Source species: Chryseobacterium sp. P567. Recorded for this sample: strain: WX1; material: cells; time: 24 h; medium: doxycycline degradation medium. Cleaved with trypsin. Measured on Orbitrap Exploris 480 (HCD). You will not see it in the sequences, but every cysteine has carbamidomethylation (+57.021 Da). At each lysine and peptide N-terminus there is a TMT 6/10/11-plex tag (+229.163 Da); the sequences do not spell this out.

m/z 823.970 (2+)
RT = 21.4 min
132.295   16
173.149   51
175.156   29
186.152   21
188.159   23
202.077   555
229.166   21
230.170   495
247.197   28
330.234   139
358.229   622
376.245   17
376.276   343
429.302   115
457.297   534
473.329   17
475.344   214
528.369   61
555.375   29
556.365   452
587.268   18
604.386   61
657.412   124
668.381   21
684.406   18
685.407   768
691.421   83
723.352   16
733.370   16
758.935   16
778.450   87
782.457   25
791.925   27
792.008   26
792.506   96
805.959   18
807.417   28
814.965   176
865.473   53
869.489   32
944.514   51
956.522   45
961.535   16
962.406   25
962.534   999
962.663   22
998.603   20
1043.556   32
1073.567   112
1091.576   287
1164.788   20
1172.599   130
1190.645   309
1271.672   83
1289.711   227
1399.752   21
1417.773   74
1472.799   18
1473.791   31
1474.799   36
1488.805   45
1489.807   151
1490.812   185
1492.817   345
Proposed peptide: QVVEPSSSEVK (confidence 0.99)
PTMs: only the fixed ones
Formula: C66[13C]8H125N15[15N]2O24
Calculated monoisotopic mass: 1645.9292 Da
Protein: Electron transfer flavoprotein subunit beta (EU348_02610, A0A411DIA4)
Measured neutral mass: 1645.925 Da
Termini: one end was not made by the enzyme
Marked peaks:
- 376.276: y1 +K
- 475.344: y2 +V
- 604.386: y3 +E
- 691.421: y4 +S
- 778.450: y5 +S
- 865.473: y6 +S
- 962.534: y7 +P
- 1091.576: y8 +E
- 1190.645: y9 +V
- 1289.711: y10 +V
- 358.229: b1 +Q
- 457.297: b2 +V
- 556.365: b3 +V
- 685.407: b4 +E
- 782.457: b5 +P
- 869.489: b6 +S
- 956.522: b7 +S
- 1043.556: b8 +S
- 1172.599: b9 +E
- 1271.672: b10 +V
- 1073.567: y8-H2O
- 668.381: b4-NH3
- 330.234: a1
- 429.302: a2
- 528.369: a3
- 657.412: a4
- 814.965: parent-H2O(2+)
- 587.268: PSSSEV internal
- 230.170: tag ion